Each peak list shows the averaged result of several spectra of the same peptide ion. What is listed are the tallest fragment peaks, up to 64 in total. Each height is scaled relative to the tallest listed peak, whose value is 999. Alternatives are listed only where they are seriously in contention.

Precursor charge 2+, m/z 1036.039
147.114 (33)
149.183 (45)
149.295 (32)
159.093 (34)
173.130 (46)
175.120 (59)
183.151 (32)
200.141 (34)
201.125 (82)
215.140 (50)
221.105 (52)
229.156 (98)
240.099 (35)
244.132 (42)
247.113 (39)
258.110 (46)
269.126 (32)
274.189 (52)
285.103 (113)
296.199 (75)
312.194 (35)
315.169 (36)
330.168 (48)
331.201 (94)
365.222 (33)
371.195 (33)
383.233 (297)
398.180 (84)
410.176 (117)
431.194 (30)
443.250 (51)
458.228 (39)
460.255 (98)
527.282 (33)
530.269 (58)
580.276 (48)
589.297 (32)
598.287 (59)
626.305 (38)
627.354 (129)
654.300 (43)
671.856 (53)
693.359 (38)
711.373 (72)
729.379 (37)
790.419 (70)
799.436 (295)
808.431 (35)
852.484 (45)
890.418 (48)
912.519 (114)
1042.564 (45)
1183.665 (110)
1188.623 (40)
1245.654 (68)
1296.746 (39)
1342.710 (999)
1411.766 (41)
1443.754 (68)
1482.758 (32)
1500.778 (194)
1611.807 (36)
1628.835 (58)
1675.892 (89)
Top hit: ISLEQGTPGFELPLEGEVR 99%
Modified residues: none | Explained intensity: 54% | Bonds covered: 13 of 18
Fragment assignments:
ion	m/z
a2	173.130
y1	175.120
b2	201.125
internal-EQ-H2O	240.099
internal-EQ	258.110
y2	274.189
b3-H2O	296.199
internal-SLE	330.168
internal-LEQ	371.195
internal-PGFE	431.194
b4	443.250
internal-SLEQ	458.228
y4	460.255
y5	589.297
y12²⁺	671.856
b7-H2O	711.373
b7	729.379
y7	799.436
b8-H2O	808.431
y8	912.519
y10	1188.623
y11	1245.654
y12	1342.710
y13	1443.754
y14	1500.778
y15	1628.835

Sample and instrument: The sample was prepared from Escherichia coli. Method used for fragmentation: HCD.